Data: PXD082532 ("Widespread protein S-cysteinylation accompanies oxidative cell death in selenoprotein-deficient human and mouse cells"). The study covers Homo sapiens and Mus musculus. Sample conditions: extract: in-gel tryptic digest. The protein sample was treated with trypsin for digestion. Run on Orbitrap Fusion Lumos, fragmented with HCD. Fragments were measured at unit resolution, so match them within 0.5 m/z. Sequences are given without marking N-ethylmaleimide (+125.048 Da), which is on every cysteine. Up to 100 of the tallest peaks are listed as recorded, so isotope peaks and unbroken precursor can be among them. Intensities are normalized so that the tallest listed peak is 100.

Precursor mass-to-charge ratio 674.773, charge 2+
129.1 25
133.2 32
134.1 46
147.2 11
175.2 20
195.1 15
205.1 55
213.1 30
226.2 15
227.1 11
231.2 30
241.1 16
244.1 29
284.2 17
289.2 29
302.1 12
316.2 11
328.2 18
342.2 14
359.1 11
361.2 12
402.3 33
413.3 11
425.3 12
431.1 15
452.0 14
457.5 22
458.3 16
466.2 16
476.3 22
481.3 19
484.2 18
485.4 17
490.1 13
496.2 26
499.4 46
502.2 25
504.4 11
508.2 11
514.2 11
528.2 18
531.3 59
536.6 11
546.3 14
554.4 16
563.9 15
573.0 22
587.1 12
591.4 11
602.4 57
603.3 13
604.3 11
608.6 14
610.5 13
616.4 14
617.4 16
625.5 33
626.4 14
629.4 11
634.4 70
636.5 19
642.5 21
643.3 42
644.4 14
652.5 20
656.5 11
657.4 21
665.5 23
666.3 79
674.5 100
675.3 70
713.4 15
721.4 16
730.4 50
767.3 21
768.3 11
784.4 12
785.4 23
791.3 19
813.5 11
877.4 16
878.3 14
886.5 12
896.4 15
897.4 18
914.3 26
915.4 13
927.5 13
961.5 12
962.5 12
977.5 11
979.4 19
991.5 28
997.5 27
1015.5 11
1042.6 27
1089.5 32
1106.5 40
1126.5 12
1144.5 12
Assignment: unknown
Neutral mass: 1347.531 Da